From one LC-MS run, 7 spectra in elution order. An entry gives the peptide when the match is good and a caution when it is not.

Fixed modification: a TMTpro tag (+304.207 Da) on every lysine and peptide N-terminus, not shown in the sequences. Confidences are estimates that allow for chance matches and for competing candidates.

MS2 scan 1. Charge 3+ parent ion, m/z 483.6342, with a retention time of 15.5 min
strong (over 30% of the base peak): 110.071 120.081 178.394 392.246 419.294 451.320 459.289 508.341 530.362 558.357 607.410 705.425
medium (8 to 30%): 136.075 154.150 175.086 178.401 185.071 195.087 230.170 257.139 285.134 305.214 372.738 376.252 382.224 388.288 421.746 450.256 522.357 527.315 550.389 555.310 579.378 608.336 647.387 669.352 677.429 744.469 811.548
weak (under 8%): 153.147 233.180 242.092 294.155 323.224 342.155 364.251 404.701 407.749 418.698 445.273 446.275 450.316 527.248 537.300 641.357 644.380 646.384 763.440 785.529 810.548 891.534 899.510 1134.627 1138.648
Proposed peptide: PGVFHGVK - 0.99
Formula: C56[13C]14H111N13[15N]4O15 | Error: +0.8 ppm | Intensity explained: 60%
Assignments:
m/z 110.071: Imm-H
m/z 120.081: Imm-F
m/z 195.087: internal HG
m/z 257.139: internal FH-CO
m/z 285.134: internal FH
m/z 294.155: internal HGV
m/z 305.214: cleaved tag
m/z 342.155: internal FHG
m/z 372.738: y4++
m/z 421.746: b5++
m/z 446.275: y5++
m/z 450.256: b6++
m/z 451.320: y1+
m/z 459.289: b2+
m/z 530.362: a3+
m/z 550.389: y2+
m/z 558.357: b3+
m/z 607.410: y3+
m/z 677.429: a4+
m/z 705.425: b4+
m/z 744.469: y4+
m/z 891.534: y5+
m/z 899.510: b6+

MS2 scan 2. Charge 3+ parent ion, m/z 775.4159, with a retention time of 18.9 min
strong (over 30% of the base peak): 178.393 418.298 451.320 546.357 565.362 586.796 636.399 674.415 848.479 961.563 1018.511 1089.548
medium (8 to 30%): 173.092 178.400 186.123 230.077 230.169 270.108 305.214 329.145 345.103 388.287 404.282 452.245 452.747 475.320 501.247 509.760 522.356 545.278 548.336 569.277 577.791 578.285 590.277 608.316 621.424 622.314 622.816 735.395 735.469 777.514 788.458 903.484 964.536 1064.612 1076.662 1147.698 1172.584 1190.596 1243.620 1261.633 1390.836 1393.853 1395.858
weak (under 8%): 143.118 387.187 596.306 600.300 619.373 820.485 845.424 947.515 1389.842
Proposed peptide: LQQNDDATAVNN(+0.98)VANK - 0.65; LQQNDDATAVN(+0.98)NVANK - 0.25
Assignments for the first candidate:
m/z 173.092: internal AT
m/z 230.077: internal ND
m/z 305.214: cleaved tag
m/z 329.145: internal VNN(+0.98)
m/z 345.103: internal NDD
m/z 418.298: b1+
m/z 451.320: y1+
m/z 546.357: b2+
m/z 548.336: y2-NH3+
m/z 565.362: y2+
m/z 619.373: y3-NH3+
m/z 636.399: y3+
m/z 674.415: b3+
m/z 735.469: y4+
m/z 788.458: b4+
m/z 903.484: b5+
m/z 947.515: y6-NH3+
m/z 964.536: y6+
m/z 1018.511: b6+
m/z 1089.548: b7+
m/z 1172.584: b8-H2O+
m/z 1190.596: b8+
m/z 1243.620: b9-H2O+
m/z 1261.633: b9+

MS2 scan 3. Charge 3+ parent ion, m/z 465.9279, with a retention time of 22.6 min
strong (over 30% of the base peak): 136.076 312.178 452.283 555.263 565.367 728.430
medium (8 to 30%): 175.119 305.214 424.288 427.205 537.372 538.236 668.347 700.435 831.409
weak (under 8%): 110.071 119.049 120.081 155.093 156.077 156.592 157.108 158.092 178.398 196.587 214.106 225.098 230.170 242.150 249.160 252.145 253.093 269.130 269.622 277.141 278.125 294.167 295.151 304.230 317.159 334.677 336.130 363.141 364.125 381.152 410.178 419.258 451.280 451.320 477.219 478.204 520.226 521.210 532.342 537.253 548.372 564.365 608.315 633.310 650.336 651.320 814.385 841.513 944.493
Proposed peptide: FLYLQDHR - 0.99
Formula: C59[13C]7H99N15[15N]2O16 | Error: -0.9 ppm | Intensity explained: 92%
Assignments:
m/z 110.071: Imm-H
m/z 120.081: Imm-F
m/z 136.076: Imm-Y
m/z 156.592: y2++
m/z 157.108: y1-H2O+
m/z 158.092: y1-NH3+
m/z 175.119: y1+
m/z 214.106: y3++
m/z 225.098: internal DH-CO
m/z 242.150: internal LQ
m/z 253.093: internal DH
m/z 269.130: y4-H2O++
m/z 269.622: y4-NH3++
m/z 294.167: y2-H2O+
m/z 295.151: y2-NH3+
m/z 305.214: cleaved tag
m/z 312.178: y2+
m/z 334.677: y5++
m/z 381.152: internal QDH
m/z 410.178: y3-NH3+
m/z 424.288: a1+
m/z 427.205: y3+
m/z 452.283: b1+
m/z 537.253: y4-H2O+
m/z 537.372: a2+
m/z 538.236: y4-NH3+
m/z 555.263: y4+
m/z 565.367: b2+
m/z 650.336: y5-H2O+
m/z 651.320: y5-NH3+
m/z 668.347: y5+
m/z 700.435: a3+
m/z 728.430: b3+
m/z 814.385: y6-NH3+
m/z 831.409: y6+
m/z 841.513: b4+
m/z 944.493: y7+

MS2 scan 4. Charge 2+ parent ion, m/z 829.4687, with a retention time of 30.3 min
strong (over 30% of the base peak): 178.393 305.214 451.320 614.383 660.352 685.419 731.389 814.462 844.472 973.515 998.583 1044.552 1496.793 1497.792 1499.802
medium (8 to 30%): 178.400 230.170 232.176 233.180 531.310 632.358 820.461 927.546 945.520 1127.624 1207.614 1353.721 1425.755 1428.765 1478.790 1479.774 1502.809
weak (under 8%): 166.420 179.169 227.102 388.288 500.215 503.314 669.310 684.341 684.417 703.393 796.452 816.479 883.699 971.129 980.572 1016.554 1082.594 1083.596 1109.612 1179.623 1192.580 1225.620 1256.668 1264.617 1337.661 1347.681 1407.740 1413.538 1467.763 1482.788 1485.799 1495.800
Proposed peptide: PEEALEAYK - 0.99
Formula: C63[13C]14H122N12[15N]4O23 | Error: +0.5 ppm | Intensity explained: 57%
Assignments:
m/z 305.214: cleaved tag
m/z 451.320: y1+
m/z 503.314: a2+
m/z 531.310: b2+
m/z 614.383: y2+
m/z 632.358: a3+
m/z 660.352: b3+
m/z 685.419: y3+
m/z 703.393: a4+
m/z 731.389: b4+
m/z 796.452: y4-H2O+
m/z 814.462: y4+
m/z 816.479: a5+
m/z 820.461: parent-H2O++
m/z 844.472: b5+
m/z 927.546: y5+
m/z 945.520: a6+
m/z 973.515: b6+
m/z 980.572: y6-H2O+
m/z 998.583: y6+
m/z 1016.554: a7+
m/z 1044.552: b7+
m/z 1109.612: y7-H2O+
m/z 1127.624: y7+
m/z 1179.623: a8+
m/z 1207.614: b8+
m/z 1256.668: y8+

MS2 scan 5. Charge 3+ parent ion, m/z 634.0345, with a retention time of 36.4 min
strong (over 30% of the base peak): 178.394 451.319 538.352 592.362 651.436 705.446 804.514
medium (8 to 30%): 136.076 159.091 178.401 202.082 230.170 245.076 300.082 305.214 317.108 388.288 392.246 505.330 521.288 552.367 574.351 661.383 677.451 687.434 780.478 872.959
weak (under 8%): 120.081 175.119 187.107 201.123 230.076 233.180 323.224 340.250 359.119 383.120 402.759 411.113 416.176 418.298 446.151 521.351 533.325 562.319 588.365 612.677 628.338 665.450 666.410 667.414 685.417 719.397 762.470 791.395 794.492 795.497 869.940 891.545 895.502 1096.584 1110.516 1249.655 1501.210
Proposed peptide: SLSIVSNDELSK - 0.99
Formula: C70[13C]14H144N16[15N]4O28 | Error: +0.4 ppm | Intensity explained: 67%
Assignments:
m/z 187.107: internal VS
m/z 201.123: internal LS
m/z 202.082: internal SN
m/z 230.076: internal ND
m/z 245.076: internal DE
m/z 305.214: cleaved tag
m/z 317.108: internal SND
m/z 359.119: internal NDE
m/z 392.246: b1+
m/z 416.176: internal VSND
m/z 446.151: internal SNDE
m/z 451.319: y1+
m/z 505.330: b2+
m/z 538.352: y2+
m/z 574.351: b3-H2O+
m/z 592.362: b3+
m/z 651.436: y3+
m/z 677.451: a4+
m/z 687.434: b4-H2O+
m/z 705.446: b4+
m/z 762.470: y4-H2O+
m/z 780.478: y4+
m/z 804.514: b5+
m/z 891.545: b6+
m/z 895.502: y5+
m/z 1096.584: y7+
m/z 1249.655: b9+

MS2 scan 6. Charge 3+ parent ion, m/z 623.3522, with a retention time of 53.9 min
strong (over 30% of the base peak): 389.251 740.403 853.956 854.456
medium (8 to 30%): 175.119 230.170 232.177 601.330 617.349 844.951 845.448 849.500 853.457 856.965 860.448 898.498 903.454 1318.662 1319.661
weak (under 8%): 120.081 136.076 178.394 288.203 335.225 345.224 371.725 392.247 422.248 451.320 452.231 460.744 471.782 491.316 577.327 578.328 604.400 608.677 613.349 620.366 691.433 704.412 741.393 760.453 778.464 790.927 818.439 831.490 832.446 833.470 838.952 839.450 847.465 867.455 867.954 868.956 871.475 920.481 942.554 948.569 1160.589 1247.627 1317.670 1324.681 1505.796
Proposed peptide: SVLSSAVPSLPDTLR, carrying a sodium ion in place of a proton (+21.982 Da) at an undetermined site - 0.90
Assignments:
m/z 175.119: y1+
m/z 288.203: y2+
m/z 389.251: y3+
m/z 392.247: b1+
m/z 452.231: y8-NH3++
m/z 460.744: y8++
m/z 491.316: b2+
m/z 604.400: b3+
m/z 617.349: parent-H2O+++
m/z 691.433: b4+
m/z 760.453: b5-H2O+
m/z 778.464: b5+
m/z 831.490: b6-H2O+
m/z 849.500: b6+
m/z 903.454: y8-NH3+
m/z 920.481: y8+
m/z 948.569: b7+
m/z 1160.589: y11-NH3+
m/z 1247.627: y12-NH3+

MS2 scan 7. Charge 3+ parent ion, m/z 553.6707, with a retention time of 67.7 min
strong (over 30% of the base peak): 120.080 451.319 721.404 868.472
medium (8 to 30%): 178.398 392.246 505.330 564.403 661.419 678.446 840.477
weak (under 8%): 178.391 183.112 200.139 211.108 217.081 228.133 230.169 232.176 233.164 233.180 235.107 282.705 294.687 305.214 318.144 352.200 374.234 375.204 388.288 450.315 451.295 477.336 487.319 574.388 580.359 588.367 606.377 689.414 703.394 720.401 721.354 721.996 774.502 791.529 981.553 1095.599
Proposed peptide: SITDFLNLK - 0.99
Formula: C64[13C]14H129N13[15N]4O21 | Error: +0.2 ppm | Intensity explained: 87%
Assignments:
m/z 120.080: Imm-F
m/z 200.139: internal LN-CO
m/z 217.081: internal TD
m/z 228.133: internal LN
m/z 282.705: y2++
m/z 305.214: cleaved tag
m/z 375.204: internal FLN
m/z 392.246: b1+
m/z 451.319: y1+
m/z 477.336: a2+
m/z 487.319: b2-H2O+
m/z 505.330: b2+
m/z 564.403: y2+
m/z 588.367: b3-H2O+
m/z 606.377: b3+
m/z 661.419: y3-NH3+
m/z 678.446: y3+
m/z 703.394: b4-H2O+
m/z 721.404: b4+
m/z 774.502: y4-NH3+
m/z 791.529: y4+
m/z 840.477: a5+
m/z 868.472: b5+
m/z 981.553: b6+
m/z 1095.599: b7+

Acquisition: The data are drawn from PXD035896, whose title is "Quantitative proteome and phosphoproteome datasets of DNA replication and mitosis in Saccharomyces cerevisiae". This one is from Saccharomyces cerevisiae. The study profiles proteome and phosphoproteome changes during S-phase progression and mitotic arrest in budding yeast. Triplicate cultures were synchronized in G1 with alpha factor and released into fresh medium (harvested at 30 and 40 min, early and late S-phase) or into nocodazole (harvested at 90 min, mitotic arrest). Samples were multiplexed with TMT isobaric tags. Recorded for this sample: strain: W303; material: cells; genotype: wild type; medium: YEPD (yeast extract, peptone, glucose); method: TMT isobaric labelling. Digestion protease: trypsin. Tandem mass spectra were obtained by HCD.